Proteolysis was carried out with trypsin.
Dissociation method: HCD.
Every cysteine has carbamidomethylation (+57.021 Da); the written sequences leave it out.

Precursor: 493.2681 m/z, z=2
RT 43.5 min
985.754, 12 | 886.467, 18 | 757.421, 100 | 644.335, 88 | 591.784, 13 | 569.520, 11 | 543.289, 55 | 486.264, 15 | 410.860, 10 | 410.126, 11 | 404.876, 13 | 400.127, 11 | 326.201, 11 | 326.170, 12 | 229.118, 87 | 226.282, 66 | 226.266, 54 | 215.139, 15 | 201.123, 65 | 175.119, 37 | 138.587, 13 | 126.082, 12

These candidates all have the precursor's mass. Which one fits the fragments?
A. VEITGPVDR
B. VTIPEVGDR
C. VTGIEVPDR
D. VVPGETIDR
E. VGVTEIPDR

A

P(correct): 0.99
Identified fragments: 757.421 y7; 644.335 y6; 229.118 b2; 201.123 a2; 543.289 y5; 175.119 y1; 886.467 y8; 486.264 y4; 215.139 int. IT